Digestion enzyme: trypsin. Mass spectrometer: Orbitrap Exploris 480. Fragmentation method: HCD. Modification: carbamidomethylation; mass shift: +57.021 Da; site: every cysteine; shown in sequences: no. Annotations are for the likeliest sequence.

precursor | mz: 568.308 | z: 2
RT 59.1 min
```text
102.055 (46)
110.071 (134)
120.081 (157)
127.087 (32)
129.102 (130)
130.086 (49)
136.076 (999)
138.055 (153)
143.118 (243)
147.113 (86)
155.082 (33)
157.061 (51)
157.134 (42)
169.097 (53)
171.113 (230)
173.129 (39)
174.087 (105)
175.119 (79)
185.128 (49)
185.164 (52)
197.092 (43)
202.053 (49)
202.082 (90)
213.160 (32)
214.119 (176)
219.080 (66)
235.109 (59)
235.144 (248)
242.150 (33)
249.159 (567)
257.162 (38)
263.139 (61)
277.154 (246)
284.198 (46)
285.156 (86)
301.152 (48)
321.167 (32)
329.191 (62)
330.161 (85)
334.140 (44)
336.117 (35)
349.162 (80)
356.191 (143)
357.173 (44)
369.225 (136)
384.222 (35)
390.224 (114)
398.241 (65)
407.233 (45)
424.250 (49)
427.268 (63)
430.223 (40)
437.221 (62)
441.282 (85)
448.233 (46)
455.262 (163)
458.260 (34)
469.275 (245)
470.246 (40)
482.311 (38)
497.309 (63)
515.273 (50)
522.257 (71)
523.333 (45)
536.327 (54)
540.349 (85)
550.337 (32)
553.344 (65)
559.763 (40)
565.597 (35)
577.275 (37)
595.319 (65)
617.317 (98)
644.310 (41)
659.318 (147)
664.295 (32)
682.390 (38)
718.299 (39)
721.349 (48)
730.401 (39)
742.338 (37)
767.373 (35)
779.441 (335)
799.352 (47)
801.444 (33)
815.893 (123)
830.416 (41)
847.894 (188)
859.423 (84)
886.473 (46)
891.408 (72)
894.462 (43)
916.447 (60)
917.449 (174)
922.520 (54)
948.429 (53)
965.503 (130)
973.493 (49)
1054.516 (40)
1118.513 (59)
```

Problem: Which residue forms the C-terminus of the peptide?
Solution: R (arginine).

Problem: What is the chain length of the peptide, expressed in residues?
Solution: 11 residues in total.

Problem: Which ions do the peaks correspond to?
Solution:
y1	175.12
y3	369.23
y4	482.31
y5	553.34
y6	682.39
y7	779.44
y7^2+	390.22
y8	894.46
y9	965.50
b2	171.11
b3	242.15
b4	357.17
a2	143.12
E immonium	102.06

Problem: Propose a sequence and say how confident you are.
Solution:
1) AVADPEALPPR [99%]
Likely co-fragmented peptide: IYVNSPGGHVESGDSIHDM(ox)IK [z=4] - y1 147.11, b2 277.15, y3 407.23, y4 522.26, y5 659.32, y10 1118.51